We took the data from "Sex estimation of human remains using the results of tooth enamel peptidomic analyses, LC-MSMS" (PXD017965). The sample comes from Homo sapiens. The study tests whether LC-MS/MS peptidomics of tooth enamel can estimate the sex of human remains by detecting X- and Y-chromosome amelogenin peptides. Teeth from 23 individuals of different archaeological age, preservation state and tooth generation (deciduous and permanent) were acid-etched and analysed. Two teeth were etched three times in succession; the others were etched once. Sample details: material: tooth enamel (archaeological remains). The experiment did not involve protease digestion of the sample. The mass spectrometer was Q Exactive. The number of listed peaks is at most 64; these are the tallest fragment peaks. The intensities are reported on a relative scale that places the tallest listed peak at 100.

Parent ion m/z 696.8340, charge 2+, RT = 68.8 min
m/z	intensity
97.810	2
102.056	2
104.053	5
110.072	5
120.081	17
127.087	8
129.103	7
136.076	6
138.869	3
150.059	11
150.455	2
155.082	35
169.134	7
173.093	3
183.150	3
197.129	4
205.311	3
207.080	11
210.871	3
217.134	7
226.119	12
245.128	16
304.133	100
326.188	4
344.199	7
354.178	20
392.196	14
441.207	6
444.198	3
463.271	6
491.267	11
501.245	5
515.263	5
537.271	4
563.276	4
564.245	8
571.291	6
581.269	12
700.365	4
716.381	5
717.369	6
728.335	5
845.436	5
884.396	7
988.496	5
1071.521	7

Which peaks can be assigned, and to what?
imm(M) 104.05
imm(F) 120.08
int PG-CO 127.09
y1 150.06
int PG 155.08
a2 169.13
b2 197.13
y2 207.08
int PF-CO 217.13
int PQ 226.12
int PF 245.13
y3 304.13
b3-H2O 326.19
b3 344.20
int PQQ 354.18
int PFF 392.20
a4 463.27
b4 491.27
int FPQQ 501.25
b6 716.38
y9-H2O 884.40
b9 988.50
b10-H2O 1071.52

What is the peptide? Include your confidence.
VPFFPQQSGTPGM
Reliability: near certain, 99%

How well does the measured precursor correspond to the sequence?
The m/z calculates to 696.8345, so the error is -0.7 ppm.

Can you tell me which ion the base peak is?
What appears at m/z 304.133 is y3, namely the last 3 residues (PGM), charge 1+.

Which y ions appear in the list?
y1, y2 and y3.

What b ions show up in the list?
b2, b3, b4, b6 and b9.